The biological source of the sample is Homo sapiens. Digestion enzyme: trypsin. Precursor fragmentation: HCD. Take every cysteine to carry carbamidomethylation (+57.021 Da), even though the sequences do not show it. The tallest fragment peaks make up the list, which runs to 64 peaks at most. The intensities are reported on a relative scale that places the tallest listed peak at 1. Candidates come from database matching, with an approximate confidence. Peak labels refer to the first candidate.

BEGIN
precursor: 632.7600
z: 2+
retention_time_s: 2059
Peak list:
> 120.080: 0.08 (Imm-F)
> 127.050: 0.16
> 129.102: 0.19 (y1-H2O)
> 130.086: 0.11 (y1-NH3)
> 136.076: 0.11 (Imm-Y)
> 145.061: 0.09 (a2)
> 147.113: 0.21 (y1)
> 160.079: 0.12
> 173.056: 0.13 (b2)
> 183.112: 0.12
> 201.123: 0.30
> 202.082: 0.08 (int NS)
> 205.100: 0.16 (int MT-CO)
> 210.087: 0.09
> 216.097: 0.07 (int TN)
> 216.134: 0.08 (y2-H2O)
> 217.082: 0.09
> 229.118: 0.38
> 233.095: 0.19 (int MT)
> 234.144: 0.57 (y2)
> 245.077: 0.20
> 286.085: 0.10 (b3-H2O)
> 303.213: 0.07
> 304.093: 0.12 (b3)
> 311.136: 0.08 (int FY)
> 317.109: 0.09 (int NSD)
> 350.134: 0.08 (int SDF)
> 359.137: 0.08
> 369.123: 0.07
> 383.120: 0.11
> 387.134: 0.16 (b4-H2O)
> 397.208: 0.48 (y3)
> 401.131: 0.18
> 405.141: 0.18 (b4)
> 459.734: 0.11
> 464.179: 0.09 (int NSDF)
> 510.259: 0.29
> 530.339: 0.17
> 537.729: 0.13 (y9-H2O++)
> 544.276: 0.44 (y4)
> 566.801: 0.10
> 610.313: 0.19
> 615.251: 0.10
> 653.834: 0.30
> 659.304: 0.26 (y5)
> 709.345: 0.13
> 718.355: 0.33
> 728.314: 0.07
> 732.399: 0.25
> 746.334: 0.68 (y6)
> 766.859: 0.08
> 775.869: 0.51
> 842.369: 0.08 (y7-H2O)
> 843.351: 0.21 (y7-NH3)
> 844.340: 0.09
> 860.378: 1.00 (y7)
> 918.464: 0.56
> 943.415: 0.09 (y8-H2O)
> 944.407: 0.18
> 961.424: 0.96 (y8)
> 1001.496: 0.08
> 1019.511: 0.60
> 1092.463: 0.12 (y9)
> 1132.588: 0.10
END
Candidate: GDMTNSDFYSK
Posterior probability: 99%
PTMs: none | Calculated mass: 1263.5078 Da | Matched intensity: 54% | Bonds covered: 9 of 10 | Species: Homo sapiens | Observed mass: 1263.505 Da | Order taken from the database: G1-D2